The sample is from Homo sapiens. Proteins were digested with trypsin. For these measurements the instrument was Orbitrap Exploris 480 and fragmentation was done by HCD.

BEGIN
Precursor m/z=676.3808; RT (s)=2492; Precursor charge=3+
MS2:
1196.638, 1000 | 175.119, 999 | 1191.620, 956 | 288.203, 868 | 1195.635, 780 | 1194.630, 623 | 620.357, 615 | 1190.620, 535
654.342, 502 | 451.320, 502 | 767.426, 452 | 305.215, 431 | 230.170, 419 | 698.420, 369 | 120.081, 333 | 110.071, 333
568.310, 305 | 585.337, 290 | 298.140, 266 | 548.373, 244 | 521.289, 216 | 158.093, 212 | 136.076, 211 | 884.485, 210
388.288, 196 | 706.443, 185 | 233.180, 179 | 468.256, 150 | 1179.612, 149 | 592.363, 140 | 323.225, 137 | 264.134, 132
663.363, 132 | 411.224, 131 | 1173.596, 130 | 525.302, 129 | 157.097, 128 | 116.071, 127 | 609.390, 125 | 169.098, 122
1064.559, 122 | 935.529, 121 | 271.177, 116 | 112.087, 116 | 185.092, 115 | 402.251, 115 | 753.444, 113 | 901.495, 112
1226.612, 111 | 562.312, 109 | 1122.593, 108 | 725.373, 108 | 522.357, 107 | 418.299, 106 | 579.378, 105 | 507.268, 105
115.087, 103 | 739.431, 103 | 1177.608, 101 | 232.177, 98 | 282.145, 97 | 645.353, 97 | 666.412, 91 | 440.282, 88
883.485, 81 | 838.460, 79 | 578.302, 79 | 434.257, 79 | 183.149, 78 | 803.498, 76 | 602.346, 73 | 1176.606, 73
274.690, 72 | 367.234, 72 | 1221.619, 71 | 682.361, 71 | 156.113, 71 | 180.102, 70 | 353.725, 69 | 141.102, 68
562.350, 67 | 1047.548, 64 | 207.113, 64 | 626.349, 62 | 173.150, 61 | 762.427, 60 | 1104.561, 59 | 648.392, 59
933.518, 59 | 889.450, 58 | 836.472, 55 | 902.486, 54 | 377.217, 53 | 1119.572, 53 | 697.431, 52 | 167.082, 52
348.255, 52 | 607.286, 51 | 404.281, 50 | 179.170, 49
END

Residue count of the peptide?
The peptide is 13 residues long.

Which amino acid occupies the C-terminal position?
That is lysine (K).

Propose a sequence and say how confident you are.
[TMTpro]-ESVPPSIIM[Oxidation]SSQK[TMTpro]
Conf.: 99%
Other contenders: -

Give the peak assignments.
mz,ion
305.215,intact tag
434.257,b1
451.320,y1
521.289,b2
562.350,y2-NH3
579.378,y2
592.363,a3
602.346,b3-H2O
620.357,b3
666.412,y3
753.444,y4
883.485,b6-H2O
901.495,b6

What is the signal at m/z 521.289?
m/z 521.289, ion b2, the first 2 residues (ES), charge 1+.

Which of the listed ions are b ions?
b1, b2, b3 and b6.

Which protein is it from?
NADH dehydrogenase [ubiquinone] 1 alpha subcomplex subunit 7 (NDUFA7, O95182), residues 62 to 74.

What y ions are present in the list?
y1, y2, y3 and y4.